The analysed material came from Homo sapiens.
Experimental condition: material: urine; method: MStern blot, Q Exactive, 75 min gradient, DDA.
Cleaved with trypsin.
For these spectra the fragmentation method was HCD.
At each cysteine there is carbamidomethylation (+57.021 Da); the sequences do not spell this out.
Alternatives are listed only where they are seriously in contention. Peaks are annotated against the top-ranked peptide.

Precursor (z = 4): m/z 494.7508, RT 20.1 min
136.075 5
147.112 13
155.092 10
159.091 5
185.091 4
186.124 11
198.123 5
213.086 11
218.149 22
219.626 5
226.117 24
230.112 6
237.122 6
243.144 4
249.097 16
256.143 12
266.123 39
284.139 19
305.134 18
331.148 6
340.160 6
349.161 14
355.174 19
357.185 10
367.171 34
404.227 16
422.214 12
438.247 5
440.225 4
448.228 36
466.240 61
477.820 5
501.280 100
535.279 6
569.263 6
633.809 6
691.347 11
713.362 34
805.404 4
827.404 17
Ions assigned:
- 147.112: y1 +K
- 218.149: y2 +A
- 404.227: y3 +W
- 501.280: y4 +P
- 713.362: y6 +PD
- 357.185: y6^2
- 827.404: y7 +N
- 535.279: y10^2 +GGK
- 266.123: b2 +HQ
- 367.171: b3 +T
- 466.240: b4 +V
- 691.347: b6 +PQ
- 633.809: y12-H2O^2
- 249.097: b2-NH3
- 349.161: b3-H2O
- 448.228: b4-H2O
- 438.247: a4
- 185.091: int. PD-CO
- 186.124: int. GK
- 198.123: int. PQ-CO
- 213.086: int. PD
- 226.117: int. PQ
- 230.112: int. QT
- 243.144: int. KN
- 256.143: int. PW-CO
- 284.139: int. PW
- 340.160: int. PQN
- 355.174: int. PWA
- 159.091: W immonium
Candidate sequences: {"HQTVPQNTGGKNPDPWAK via the M+1 peak": "high"}
Modified residues: none
Molecular formula: C86H131N27O27
Source protein: Serotransferrin (TF, P02787)
Position in protein: 554-571
Species: Homo sapiens
Precursor neutral mass: 1974.974 Da (M+1 peak)
Stretches of unproven order: H1-Q2, P5-Q6, N7-T8, G9-K11, P13-D14